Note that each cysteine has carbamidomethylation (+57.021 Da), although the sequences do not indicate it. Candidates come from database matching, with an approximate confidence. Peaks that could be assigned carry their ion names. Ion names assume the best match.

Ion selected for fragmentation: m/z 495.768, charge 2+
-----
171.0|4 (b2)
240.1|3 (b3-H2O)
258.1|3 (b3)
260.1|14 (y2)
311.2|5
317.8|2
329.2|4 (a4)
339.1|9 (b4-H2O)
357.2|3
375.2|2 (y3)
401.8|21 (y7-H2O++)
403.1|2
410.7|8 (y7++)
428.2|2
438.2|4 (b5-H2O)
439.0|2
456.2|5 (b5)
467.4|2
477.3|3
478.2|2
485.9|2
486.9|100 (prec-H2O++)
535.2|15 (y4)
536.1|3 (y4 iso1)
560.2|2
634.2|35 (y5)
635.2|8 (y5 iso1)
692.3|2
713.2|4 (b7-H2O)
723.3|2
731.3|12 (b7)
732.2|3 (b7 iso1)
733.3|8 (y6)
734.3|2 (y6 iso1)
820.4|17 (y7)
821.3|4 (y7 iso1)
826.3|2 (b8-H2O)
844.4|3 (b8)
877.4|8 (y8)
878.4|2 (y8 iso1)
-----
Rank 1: LGSVVCDIK (very high)
PTMs: only the fixed ones; Bonds covered: 8 of 8; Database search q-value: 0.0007; Precursor neutral mass: 989.521 Da; Termini: one end was not made by the enzyme; Order not fixed by the main ion series: none

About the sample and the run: Synthetic tryptic peptide pools, 1 h LC gradient, Orbitrap Fusion Lumos, DDA with HCD, ion trap CID, ETD fragmentation methods. Experimental condition: run type: standard; material: synthetic tryptic peptide pool. MS2 fragmentation method: CID. Fragment masses are of low resolution, good to about 0.5 m/z. Origin: chemical peptide synthesis.